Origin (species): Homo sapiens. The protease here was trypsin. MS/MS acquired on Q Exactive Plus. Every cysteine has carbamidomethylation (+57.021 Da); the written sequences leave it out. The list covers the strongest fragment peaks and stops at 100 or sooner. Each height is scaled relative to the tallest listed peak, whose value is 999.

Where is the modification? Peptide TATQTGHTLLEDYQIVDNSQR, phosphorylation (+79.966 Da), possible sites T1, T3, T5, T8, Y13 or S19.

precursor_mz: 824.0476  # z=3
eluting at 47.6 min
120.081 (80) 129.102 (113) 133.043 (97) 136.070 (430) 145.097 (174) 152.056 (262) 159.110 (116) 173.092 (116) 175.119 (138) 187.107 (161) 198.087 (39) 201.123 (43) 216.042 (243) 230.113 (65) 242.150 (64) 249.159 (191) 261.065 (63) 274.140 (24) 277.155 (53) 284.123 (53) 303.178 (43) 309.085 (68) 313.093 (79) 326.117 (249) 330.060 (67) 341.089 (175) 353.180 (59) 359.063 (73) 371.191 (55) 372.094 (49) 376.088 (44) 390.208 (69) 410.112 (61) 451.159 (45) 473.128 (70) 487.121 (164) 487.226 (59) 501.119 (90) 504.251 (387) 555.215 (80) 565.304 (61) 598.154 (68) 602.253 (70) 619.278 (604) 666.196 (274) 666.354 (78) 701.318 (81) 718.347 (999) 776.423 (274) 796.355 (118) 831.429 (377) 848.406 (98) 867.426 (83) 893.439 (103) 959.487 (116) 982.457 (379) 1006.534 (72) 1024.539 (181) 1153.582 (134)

On the basis of b10 at 1024.539 and b11 at 1153.582, the site that fits is Y13, not T8. The ions y4 at 504.251, y5 at 619.278 and y6 at 718.347 fit Y13 and not S19. b10 at 1024.539 and b11 at 1153.582: consistent with Y13, not with T5. The modification is assigned to Y13: TATQTGHTLLEDY(+79.97)QIVDNSQR.

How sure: 90%
Peak annotations:
- a2, 145.097
- b2, 173.092
- y1, 175.119
- imm Y(ph), 216.042
- int. TQ, 230.113
- int. QI, 242.150
- b3, 274.140
- y2, 303.178
- int. DY(+79.97), 359.063
- int. Y(+79.97)Q, 372.094
- y3, 390.208
- int. DY(+79.97)Q, 487.121
- y4-NH3, 487.226
- y4, 504.251
- y5-NH3, 602.253
- y5, 619.278
- y6-NH3, 701.318
- y6, 718.347
- y7, 831.429
- b9-H2O, 893.439
- y8, 959.487
- b10-H2O, 1006.534
- b10, 1024.539
- b11, 1153.582